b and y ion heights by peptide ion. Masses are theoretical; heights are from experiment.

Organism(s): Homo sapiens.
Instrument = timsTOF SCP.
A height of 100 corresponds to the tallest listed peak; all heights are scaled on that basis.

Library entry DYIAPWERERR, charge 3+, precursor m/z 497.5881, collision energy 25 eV
	279.098 : 29 = b2
	392.182 : 24 = b3
	463.219 : 17 = b4
	466.246 : 42 = y6++
	514.773 : 40 = y7++
	550.291 : 100 = y8++
	606.833 : 55 = y9++
	658.823 : 34 = b10++

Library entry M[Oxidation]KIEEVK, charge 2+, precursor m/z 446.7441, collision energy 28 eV
	246.181 : 39 = y2
	276.138 : 39 = b2
	375.224 : 48 = y3
	389.222 : 36 = b3
	504.266 : 89 = y4
	518.264 : 75 = b4
	617.350 : 100 = y5
	647.307 : 57 = b5
	745.445 : 37 = y6
	746.375 : 33 = b6

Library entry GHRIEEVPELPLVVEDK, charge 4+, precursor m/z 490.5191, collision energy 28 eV
	361.683 : 44 = b6++
	391.182 : 100 = y3
	400.232 : 68 = y7++
	411.217 : 97 = b7++
	459.743 : 39 = b8++
	490.251 : 35 = y4
	524.265 : 82 = b9++
	580.807 : 65 = b10++
	589.319 : 46 = y5
	702.403 : 28 = y6
	722.358 : 38 = b6
	799.456 : 46 = y7
	821.426 : 69 = b7
	1047.522 : 27 = b9

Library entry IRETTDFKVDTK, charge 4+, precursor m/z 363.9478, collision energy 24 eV
	248.160 : 70 = y2
	363.187 : 65 = y3
	369.213 : 81 = y6++
	462.256 : 100 = y4
	500.283 : 46 = b4
	590.351 : 70 = y5
	601.330 : 90 = b5
	716.357 : 56 = b6
	737.419 : 50 = y6
	863.426 : 43 = b7

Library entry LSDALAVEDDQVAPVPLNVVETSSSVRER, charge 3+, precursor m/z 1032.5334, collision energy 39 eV
	387.187 : 100 = b4
	500.271 : 34 = b5
	571.309 : 28 = b6
	670.377 : 30 = b7
	786.921 : 44 = y14++
	884.981 : 62 = y16++
	920.500 : 48 = y17++
	921.475 : 77 = y8
	1149.586 : 44 = y10
	1157.532 : 39 = b11
	1263.146 : 35 = y23++

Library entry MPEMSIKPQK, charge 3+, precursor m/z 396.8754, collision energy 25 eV
	372.224 : 15 = y3
	500.319 : 29 = y4
	529.289 : 99 = y9++
	689.300 : 57 = b6
	700.435 : 34 = y6
	831.476 : 100 = y7
	960.518 : 54 = y8

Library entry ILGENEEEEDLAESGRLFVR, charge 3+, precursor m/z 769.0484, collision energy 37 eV
	227.175 : 37 = b2
	284.197 : 31 = b3
	413.239 : 62 = b4
	417.751 : 79 = y7++
	517.791 : 35 = y9++
	527.282 : 34 = b5
	574.333 : 72 = y10++
	631.846 : 60 = y11++
	656.325 : 36 = b6
	696.367 : 55 = y12++
	760.889 : 100 = y13++
	825.410 : 45 = y14++
	886.403 : 6 = b16++
	889.931 : 83 = y15++
	946.953 : 91 = y16++
	1011.474 : 47 = y17++
	1039.985 : 59 = y18++
	1096.527 : 45 = y19++